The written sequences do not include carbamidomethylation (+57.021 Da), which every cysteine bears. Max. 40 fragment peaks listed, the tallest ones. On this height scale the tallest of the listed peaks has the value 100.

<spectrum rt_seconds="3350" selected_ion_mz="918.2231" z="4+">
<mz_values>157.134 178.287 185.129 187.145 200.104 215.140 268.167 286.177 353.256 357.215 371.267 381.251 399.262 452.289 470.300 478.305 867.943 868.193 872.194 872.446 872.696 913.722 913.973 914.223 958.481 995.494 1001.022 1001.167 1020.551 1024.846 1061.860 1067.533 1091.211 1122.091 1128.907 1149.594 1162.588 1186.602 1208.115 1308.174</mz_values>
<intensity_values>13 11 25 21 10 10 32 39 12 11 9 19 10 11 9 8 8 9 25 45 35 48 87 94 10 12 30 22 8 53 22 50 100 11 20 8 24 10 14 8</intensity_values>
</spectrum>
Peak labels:
| m/z | ion |
|---|---|
| 1091.21 | y30+++ |
| 914.22 | precursor-NH3++++ isotope |
| 913.97 | precursor-NH3++++ |
| 1024.85 | y28+++ |
| 1067.53 | y29+++ |
| 913.72 | precursor-H2O++++ |
| 872.45 | y24+++ |
| 286.18 | b3 |
| 268.17 | b3-H2O |
| 1001.02 | y18++ |
| 185.13 | b2 |
| 872.19 | y32++++ |
| 1162.59 | y32+++ |
| 1001.17 | y27+++ |
| 187.15 | int(TI-CO) |
| 1128.91 | y31+++ |
| 381.25 | b4-H2O |
| 1208.12 | y22++ |
| 157.13 | a2 |
| 357.22 | int(ATIA) |
| 452.29 | b5-H2O |
| 1122.09 | y20++ |
| 200.10 | int(AQ) |
| 958.48 | y26+++ |
| 399.26 | b4 |
| 215.14 | int(TI) |
| 371.27 | a4 |
| 470.30 | b5 |
| 1020.55 | y9 |
| 1149.59 | y10 |
| 1308.17 | y24++ |
| 478.31 | y4 |
Top hit: LATIAQAQEESLGDNKPADDLLNLEGVDRDLAFK (probable)
PTMs: none
Formula: C158H257N43O57
Share of listed intensity explained: 88%
Protein: Transcription termination/antitermination protein NusA (nusA, P0AFF8)
Location: 414-447
Protein's organism: Escherichia coli
Observed mass: 3668.863 Da
Termini: one end was not made by the enzyme
Residues the ladder does not order: L1-A2, S11-L12, G13-D14, N15-K16, P17-L24, G26-D30, L31-K34

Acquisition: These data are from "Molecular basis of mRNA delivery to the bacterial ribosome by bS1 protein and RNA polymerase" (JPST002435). The sample analysed here came from Escherichia coli. Conditions of this sample: fraction: peptide SEC fraction 5. Digestion enzyme: trypsin. Note that the data were acquired on Orbitrap Fusion Lumos with HCD fragmentation.